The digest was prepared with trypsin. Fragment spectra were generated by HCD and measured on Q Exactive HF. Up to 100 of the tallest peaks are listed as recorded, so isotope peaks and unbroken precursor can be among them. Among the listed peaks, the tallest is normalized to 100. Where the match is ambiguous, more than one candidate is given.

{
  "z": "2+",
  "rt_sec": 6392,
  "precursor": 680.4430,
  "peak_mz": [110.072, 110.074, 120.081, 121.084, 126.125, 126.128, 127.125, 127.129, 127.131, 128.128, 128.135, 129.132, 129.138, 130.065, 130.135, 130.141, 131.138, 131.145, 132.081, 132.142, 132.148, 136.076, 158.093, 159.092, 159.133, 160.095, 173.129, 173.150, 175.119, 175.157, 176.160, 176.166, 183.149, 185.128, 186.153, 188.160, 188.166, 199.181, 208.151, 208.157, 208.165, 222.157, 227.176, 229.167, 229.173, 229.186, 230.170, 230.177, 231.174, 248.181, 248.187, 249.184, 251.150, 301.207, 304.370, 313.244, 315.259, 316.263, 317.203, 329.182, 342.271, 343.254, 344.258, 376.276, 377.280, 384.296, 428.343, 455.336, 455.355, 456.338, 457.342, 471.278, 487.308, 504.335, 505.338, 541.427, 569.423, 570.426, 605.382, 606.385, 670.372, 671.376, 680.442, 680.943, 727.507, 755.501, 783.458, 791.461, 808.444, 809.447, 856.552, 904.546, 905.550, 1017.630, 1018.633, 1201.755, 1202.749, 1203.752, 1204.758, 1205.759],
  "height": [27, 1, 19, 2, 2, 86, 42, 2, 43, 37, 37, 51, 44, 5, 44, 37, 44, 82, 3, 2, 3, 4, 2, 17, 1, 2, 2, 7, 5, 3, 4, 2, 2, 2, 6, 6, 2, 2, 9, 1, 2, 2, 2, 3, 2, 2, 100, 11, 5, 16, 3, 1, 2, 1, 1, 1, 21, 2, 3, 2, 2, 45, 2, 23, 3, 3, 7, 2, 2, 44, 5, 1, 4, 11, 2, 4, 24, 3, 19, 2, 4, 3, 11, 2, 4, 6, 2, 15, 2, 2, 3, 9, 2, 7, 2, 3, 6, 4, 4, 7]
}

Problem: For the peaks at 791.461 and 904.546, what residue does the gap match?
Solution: The step is 113.085; leucine or isoleucine (L/I) has residue mass 113.084 and matches it.

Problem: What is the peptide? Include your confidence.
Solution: [+229.1629]-LLLWTQK[+229.1629]
ID confidence: very strong, 99%

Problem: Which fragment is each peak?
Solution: y1 = 376.28, y2 = 504.34, y3 = 605.38, y4 = 791.46, y5 = 904.55, y6 = 1017.63, b1 = 343.25, b2 = 456.34, b3 = 569.42, b4 = 755.50, b5 = 856.55, y2-NH3 = 487.31, a1 = 315.26, a2 = 428.34, a3 = 541.43, a4 = 727.51, parent++ = 680.44, internal-LL-CO = 199.18, internal-LL = 227.18, imm(W) = 159.09, intact tag = 230.17, reporter = 126.13, reporter = 126.13, reporter = 127.13, reporter = 127.13, reporter = 127.13, reporter = 128.13, reporter = 128.14, reporter = 129.13, reporter = 129.14, reporter = 130.14, reporter = 130.14, reporter = 131.14, reporter = 131.15, reporter isotope = 132.14, reporter isotope = 132.15, imm(W) isotope = 160.10, intact tag isotope = 231.17, a1 isotope = 316.26, b1 isotope = 344.26, y1 isotope = 377.28, b2 isotope = 457.34, y2 isotope = 505.34, b3 isotope = 570.43, y3 isotope = 606.39, parent++ isotope = 680.94, y5 isotope = 905.55, y6 isotope = 1018.63

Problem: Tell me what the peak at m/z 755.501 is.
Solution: Identity of m/z 755.501: b4 - the first 4 residues (LLLW), charge 1+.

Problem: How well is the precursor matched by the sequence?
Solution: Referenced to the computed m/z of 680.4419, the error is +1.7 ppm.